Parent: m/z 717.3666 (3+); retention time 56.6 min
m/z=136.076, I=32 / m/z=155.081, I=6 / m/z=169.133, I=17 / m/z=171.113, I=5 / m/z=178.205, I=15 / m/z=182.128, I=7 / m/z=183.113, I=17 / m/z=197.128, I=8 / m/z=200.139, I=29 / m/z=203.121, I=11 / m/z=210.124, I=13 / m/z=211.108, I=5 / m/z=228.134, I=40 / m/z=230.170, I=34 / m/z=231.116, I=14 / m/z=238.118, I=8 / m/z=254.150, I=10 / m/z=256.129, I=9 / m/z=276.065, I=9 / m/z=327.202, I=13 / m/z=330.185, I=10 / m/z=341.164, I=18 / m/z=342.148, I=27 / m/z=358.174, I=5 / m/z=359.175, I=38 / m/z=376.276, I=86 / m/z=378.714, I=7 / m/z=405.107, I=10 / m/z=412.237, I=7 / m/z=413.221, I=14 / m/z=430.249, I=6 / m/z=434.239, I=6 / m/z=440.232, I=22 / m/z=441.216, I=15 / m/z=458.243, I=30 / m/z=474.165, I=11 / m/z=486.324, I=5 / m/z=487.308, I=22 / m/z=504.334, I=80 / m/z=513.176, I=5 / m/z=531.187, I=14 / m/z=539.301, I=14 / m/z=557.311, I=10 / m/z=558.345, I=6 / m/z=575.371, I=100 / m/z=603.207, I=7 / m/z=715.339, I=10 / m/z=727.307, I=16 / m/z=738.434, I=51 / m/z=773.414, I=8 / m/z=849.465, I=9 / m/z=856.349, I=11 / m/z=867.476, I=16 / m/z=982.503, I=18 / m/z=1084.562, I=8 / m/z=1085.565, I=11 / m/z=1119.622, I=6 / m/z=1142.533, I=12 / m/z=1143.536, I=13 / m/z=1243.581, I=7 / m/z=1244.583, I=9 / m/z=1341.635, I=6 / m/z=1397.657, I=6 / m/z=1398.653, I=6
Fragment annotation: {"y1+": 376.276, "y2+": 504.334, "y3+": 575.371, "y4+": 738.434, "y5+": 867.476, "y5++": 434.239, "y6+": 982.503, "y7+": 1142.533, "y8+": 1243.581, "y10+": 1397.657, "b2+": 228.134, "b3+": 359.175, "b4+": 458.243, "b5+": 557.311, "y2-H2O+": 486.324, "y2-NH3+": 487.308, "y3-NH3+": 558.345, "y5-H2O+": 849.465, "b2-H2O+": 210.124, "b2-NH3+": 211.108, "b3-H2O+": 341.164, "b3-NH3+": 342.148, "b4-H2O+": 440.232, "b4-NH3+": 441.216, "b5-H2O+": 539.301, "a2+": 200.139, "a4+": 430.249, "int. GP": 155.081, "int. VP-CO": 169.133, "int. VP": 197.128, "int. VM-CO": 203.121, "int. VM": 231.116, "int. GPT-H2O": 238.118, "int. PVG": 254.150, "int. GPT": 256.129, "int. C[Carbamidomethyl]D": 276.065, "int. VMV": 330.185, "int. C[Carbamidomethyl]DE": 405.107, "int. PTC[Carbamidomethyl]D": 474.165, "int. PTC[Carbamidomethyl]DE": 603.207, "Imm-Y": 136.076, "tag ion": 230.170, "y7+ isotope": 1143.536, "y8+ isotope": 1244.583, "y10+ isotope": 1398.653}
Putative peptide: QVMVVPVGPTC[Carbamidomethyl]DEYAQK[TMT6plex] (very high)
Modified residues: carbamidomethylation on C11 and a TMT 6/10/11-plex tag on K17
Calculated monoisotopic mass: 2149.0751 Da
Mass error: +1.4 ppm
Bond coverage: 13 of 16
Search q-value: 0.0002
From protein: Threonine--tRNA ligase 1, cytoplasmic (Tars1, Q9D0R2)
Position in protein: 619-635
Species: Mus musculus
Neutral mass: 2149.078 Da
Order not fixed by the main ion series: Q1-V2, P6-V7, G8-P9

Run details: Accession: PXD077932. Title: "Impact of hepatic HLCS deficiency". The sample was obtained from Mus musculus. The sample: run type: fraction series; material: liver; genotype: Hlcs floxed; time: 24 h fasted; tmt mix: eGFP-injected control and iCre-injected Hlcs liver knockout; fraction: 18. Enzymatic digestion was performed using trypsin. Recorded with HCD fragmentation (instrument: Orbitrap Fusion Lumos).